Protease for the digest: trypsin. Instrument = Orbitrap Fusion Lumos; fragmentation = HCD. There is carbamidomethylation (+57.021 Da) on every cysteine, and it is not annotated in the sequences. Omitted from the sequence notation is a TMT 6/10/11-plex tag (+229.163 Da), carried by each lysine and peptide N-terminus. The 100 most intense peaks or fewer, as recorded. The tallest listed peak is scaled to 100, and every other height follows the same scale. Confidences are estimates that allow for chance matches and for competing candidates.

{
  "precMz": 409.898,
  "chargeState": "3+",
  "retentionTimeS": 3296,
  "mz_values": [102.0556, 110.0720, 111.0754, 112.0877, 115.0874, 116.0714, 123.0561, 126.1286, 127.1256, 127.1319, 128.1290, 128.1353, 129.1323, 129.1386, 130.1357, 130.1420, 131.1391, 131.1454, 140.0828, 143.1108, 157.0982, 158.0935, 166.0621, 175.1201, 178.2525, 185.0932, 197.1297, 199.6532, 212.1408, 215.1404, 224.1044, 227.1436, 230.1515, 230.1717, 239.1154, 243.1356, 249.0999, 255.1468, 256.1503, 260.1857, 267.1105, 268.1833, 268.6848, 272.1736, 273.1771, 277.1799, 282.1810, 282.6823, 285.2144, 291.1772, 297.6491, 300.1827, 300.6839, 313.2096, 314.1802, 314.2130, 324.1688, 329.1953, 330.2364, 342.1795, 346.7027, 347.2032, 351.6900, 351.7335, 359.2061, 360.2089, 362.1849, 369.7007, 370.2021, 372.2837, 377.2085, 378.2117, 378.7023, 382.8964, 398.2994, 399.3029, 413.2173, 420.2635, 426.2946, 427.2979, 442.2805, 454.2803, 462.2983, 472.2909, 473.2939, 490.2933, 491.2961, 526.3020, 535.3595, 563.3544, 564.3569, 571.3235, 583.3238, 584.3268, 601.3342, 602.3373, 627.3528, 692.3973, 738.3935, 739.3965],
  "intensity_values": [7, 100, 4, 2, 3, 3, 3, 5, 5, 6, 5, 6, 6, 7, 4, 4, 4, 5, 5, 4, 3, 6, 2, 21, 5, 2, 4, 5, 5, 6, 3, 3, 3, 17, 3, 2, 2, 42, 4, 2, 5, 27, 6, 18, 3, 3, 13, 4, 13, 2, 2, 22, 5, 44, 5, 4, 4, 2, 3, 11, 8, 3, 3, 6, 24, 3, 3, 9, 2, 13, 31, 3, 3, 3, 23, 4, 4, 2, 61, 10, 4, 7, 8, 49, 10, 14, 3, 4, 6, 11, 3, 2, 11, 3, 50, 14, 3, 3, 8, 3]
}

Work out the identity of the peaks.
Imm-E	102.06
Imm-H	110.07
Imm-H isotope	111.08
Imm-R-NH3	112.09
reporter	126.13
reporter	127.13
reporter	127.13
reporter	128.13
reporter	128.14
reporter	129.13
reporter	129.14
reporter	130.14
reporter	130.14
reporter	131.14
reporter	131.15
SP-CO internal	157.10
y1-NH3+	158.09
y1+	175.12
SP internal	185.09
EL-CO internal	215.14
whole tag	230.17
HE-CO internal	239.12
EL internal	243.14
HE-H2O internal	249.10
y2-NH3+	255.15
y2-NH3+ isotope	256.15
HE internal	267.11
y2+	272.17
y2+ isotope	273.18
b3++	314.18
y3-NH3+	342.18
y3+	359.21
y3+ isotope	360.21
y6++	369.70
y6++ isotope	370.20
b1+	377.21
b1+ isotope	378.21
b4++	378.70
b2-CH4SO+	426.29
b2-CH4SO+ isotope	427.30
y4-H2O+	454.28
a2+	462.30
y4+	472.29
y4+ isotope	473.29
b2+	490.29
b2+ isotope	491.30
b3-CH4SO+	563.35
b3-CH4SO+ isotope	564.36
y5-H2O+	583.32
y5-H2O+ isotope	584.33
y5+	601.33
y5+ isotope	602.34
b3+	627.35
b4-CH4SO+	692.40
y6+	738.39
y6+ isotope	739.40

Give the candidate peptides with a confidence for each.
  M(+15.99)IHELSPR: 0.99

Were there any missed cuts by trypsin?
The peptide contains none.

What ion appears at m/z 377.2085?
The ion b1+ gives the peak at m/z 377.2085; it corresponds to the first residue (M), charge 1+.

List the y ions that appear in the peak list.
y1, y2, y3, y4, y5 and y6.

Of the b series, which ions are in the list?
b1, b2, b3 and b4.